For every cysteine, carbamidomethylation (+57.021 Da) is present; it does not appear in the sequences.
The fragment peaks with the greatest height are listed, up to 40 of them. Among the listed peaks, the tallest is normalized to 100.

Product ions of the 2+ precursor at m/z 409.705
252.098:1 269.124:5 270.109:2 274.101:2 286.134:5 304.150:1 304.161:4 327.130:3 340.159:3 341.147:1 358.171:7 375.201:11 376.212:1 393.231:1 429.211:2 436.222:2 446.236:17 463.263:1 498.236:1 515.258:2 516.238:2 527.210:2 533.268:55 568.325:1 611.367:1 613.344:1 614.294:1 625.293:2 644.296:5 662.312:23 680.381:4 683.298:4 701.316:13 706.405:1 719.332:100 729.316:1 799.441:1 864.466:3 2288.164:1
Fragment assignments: 304.16 = y2 +ER; 375.20 = y3 +A; 446.24 = y4 +A; 533.27 = y5 +S; 662.31 = y6 +E; 719.33 = y7 +G; 644.30 = b7; 358.17 = y3-17; 429.21 = y4-17; 515.26 = y5-18; 516.24 = y5-17; 701.32 = y7-18
Rank 1: VGESAAER (firm)
Matched intensity: 82%
Cleavages seen: 7 of 7
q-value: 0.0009
Source protein: Acyl-CoA dehydrogenase, short-chain specific (CCNA_01369, A0A0H3C7X5)
Measured neutral mass: 817.395 Da

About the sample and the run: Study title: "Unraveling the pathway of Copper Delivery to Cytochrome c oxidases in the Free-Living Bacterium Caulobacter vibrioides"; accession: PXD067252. The sample originates from Caulobacter vibrioides NA1000. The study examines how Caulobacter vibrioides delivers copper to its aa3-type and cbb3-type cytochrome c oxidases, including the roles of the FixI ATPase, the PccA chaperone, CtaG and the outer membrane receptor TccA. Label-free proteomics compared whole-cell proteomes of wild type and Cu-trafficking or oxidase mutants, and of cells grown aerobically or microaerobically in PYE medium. Peptides were generated by digestion with trypsin. These spectra were measured on timsTOF Pro.